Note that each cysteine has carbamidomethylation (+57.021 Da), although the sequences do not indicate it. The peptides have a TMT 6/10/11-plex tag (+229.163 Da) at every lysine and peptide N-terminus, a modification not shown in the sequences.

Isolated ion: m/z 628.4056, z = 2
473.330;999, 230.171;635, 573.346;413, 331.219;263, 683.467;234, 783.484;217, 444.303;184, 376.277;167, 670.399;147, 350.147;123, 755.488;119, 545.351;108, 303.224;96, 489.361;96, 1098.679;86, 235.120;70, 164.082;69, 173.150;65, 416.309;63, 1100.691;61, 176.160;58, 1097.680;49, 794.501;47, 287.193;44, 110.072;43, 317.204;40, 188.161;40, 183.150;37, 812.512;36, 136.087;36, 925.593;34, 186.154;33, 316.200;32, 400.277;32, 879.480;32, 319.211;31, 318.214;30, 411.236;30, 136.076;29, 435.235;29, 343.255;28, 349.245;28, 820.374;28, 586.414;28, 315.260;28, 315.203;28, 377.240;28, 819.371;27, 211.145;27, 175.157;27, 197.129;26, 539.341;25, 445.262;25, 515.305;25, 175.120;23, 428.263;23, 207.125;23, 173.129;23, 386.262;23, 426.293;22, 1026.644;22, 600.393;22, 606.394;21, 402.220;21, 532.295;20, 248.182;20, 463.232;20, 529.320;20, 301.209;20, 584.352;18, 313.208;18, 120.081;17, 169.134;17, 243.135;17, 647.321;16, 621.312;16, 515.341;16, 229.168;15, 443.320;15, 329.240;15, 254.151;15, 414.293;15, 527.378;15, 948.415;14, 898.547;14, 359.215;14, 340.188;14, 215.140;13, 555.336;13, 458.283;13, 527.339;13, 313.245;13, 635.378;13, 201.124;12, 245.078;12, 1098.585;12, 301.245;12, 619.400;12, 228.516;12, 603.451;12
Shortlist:
- TLEPIPK (0.98)
Monoisotopic mass: 1254.7953 Da | Precursor error: +1.1 ppm | Explained intensity: 65% | Backbone bonds with an ion: 6 of 6 | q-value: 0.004 | Observed mass: 1254.797 Da
Fragment ions: y_2 at 473.33 | intact tag at 230.17 | b_3 at 573.35 | b_1 at 331.22 | y_4 at 683.47 | b_5 at 783.48 | b_2 at 444.30 | y_1 at 376.28 | b_4 at 670.40 | a_5 at 755.49 | a_3 at 545.35 | a_1 at 303.22 | a_2 at 416.31 | y_5-H2O at 794.50 | internal PI-CO at 183.15 | y_5 at 812.51 | y_6 at 925.59 | y_3 at 586.41 | internal PI at 211.15 | b_2-H2O at 426.29 | internal LE at 243.14 | internal LEP at 340.19 | internal LE-CO at 215.14 | b_3-H2O at 555.34 | p-H2O(2+) at 619.40

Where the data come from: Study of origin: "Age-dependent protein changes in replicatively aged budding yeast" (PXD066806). Taxon: Saccharomyces cerevisiae. Experimental condition: strain: BY4743 (diploid); material: isolated nuclei. Protein digestion was performed with trypsin. Spectra were acquired on Q Exactive.